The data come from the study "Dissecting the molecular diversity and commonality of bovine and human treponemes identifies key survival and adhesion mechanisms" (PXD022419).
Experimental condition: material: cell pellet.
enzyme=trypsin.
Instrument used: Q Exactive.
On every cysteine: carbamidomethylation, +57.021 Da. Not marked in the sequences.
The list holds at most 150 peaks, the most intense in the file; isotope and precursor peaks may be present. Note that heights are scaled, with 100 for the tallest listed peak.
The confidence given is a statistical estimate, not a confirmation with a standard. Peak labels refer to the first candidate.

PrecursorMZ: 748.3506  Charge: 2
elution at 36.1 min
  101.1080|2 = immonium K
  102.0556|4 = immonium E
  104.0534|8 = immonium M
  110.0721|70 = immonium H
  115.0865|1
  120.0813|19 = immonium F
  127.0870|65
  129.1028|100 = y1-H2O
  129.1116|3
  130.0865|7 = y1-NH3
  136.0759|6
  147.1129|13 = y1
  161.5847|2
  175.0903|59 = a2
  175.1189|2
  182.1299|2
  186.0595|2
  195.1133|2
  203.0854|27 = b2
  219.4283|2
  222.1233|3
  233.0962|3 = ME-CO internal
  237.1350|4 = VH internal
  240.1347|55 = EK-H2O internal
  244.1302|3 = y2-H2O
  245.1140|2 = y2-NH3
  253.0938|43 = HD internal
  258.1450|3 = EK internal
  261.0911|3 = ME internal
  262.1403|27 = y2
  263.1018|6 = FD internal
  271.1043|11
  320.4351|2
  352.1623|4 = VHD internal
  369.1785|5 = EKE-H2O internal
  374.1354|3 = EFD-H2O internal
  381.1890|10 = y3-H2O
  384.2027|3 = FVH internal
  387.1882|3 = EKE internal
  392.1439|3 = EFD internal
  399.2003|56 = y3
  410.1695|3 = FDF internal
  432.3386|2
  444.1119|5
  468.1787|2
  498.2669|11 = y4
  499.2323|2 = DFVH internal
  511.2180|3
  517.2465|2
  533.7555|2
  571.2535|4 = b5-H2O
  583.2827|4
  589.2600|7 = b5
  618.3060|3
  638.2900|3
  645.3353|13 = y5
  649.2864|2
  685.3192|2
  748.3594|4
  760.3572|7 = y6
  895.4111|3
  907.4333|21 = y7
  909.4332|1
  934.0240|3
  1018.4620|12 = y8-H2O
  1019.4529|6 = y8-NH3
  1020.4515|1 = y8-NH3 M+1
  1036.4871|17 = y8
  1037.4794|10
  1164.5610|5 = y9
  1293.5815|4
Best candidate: AMEKEFDFVHDK 99%
Modifications: none; Chemical formula: C67H98N16O21S; Monoisotopic mass: 1494.6813 Da; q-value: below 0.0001; Source protein: 2',3'-cyclic-nucleotide 2'-phosphodiesterase/3'-nucleotidase (HMPREF9195_00555, A0AA87TFS9); Position in protein: 349-360; Observed mass: 1494.687 Da